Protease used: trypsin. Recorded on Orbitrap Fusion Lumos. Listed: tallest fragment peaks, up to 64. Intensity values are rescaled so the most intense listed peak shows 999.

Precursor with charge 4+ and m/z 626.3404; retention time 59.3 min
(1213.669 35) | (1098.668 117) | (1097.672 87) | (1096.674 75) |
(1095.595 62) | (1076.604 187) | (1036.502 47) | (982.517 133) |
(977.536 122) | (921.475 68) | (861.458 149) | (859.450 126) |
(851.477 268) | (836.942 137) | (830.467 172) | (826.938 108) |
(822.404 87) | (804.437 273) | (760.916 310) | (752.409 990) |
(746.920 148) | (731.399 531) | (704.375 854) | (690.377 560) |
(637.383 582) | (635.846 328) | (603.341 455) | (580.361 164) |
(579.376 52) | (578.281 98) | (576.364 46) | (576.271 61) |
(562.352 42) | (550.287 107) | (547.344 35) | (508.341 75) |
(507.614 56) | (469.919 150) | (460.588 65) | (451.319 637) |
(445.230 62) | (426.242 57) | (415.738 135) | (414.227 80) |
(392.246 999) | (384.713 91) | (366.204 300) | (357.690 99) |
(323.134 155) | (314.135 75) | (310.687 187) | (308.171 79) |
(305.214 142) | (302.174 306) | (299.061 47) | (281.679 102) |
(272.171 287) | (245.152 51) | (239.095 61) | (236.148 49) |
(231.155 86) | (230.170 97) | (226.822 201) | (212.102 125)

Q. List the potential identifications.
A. (tmtpro)-SPNQVFVHGHLMVN(deam)GEK(tmtpro)
ID confidence: 0.99

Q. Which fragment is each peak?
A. 212.102 int. PN | 281.679 y2-H2O^2+ | 305.214 tag ion | 308.171 int. GHL | 392.246 b1 | 426.242 y5^2+ | 445.230 int. HGHL | 451.319 y1 | 469.919 b10^3+ | 507.614 b11^3+ | 562.352 y2-H2O | 580.361 y2 | 603.341 b3 | 635.846 b9^2+ | 637.383 y3 | 704.375 b10^2+ | 731.399 b4 | 752.409 y4 | 760.916 b11^2+ | 830.467 b5 | 836.942 y12^2+ | 851.477 y5 | 977.536 b6 | 982.517 y6 | 1076.604 b7 | 1095.595 y7 | 1213.669 b8

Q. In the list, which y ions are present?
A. y1, y2, y3, y4, y5, y6, y7 and y12.

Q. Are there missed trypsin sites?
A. There are none.